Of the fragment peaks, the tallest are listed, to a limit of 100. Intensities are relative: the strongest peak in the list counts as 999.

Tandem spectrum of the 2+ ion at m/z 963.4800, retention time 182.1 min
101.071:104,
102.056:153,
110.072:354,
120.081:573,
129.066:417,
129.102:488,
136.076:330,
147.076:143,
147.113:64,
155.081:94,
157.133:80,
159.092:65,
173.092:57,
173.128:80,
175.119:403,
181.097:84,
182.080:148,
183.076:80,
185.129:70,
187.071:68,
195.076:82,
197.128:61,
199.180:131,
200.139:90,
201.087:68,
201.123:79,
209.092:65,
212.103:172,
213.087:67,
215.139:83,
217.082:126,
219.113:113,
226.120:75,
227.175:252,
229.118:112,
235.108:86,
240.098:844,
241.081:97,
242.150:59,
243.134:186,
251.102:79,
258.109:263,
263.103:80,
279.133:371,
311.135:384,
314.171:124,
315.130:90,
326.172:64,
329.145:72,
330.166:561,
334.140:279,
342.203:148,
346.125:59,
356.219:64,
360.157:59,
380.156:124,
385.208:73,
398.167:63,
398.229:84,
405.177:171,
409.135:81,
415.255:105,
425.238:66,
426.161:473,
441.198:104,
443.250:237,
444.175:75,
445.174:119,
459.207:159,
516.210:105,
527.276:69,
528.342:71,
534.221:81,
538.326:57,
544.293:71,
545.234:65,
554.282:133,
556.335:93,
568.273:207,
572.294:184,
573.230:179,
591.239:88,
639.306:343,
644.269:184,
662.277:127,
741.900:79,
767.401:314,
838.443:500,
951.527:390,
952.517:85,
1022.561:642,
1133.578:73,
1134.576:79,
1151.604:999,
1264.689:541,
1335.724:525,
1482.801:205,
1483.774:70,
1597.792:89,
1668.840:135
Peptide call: EQADFALEALAKATYER [tentative]; alternatively EQADFAIEALAKATYER [tentative]
The sequence fits with Ile and with Leu.
Ion assignments, assuming the first: 175.119 y1; 568.273 y4; 639.306 y5; 767.401 y6; 838.443 y7; 951.527 y8; 1022.561 y9; 1151.604 y10; 1264.689 y11; 1335.724 y12; 1482.801 y13; 741.900 y13^2; 1668.840 y15; 258.109 b2; 329.145 b3; 444.175 b4; 591.239 b5; 662.277 b6; 1134.576 y10-NH3; 240.098 b2-H2O; 241.081 b2-NH3; 311.135 b3-H2O; 426.161 b4-H2O; 573.230 b5-H2O; 644.269 b6-H2O; 102.056 a1; 155.081 int AT-H2O; 157.133 int AL-CO; 173.092 int AT; 183.076 int EA-H2O; 185.129 int AL; 187.071 int AD; 200.139 int AK; 201.087 int EA; 215.139 int LE-CO; 219.113 int FA; 235.108 int DF-CO; 243.134 int LE; 263.103 int DF; 314.171 int ALE; 315.130 int QAD; 334.140 int ADF; 385.208 int ALEA; 405.177 int ADFA; 101.071 immonium Q; 120.081 immonium F; 136.076 immonium Y

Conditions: The origin of the sample is Homo sapiens. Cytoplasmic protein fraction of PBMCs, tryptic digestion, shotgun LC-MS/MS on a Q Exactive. Recorded for this sample: material: peripheral blood mononuclear cells; treatment: inflammatory stimulation; extract: cytoplasmic protein fraction; method: Q Exactive, shotgun LC-MS/MS. Digestion was done with trypsin. For these spectra the fragmentation method was HCD.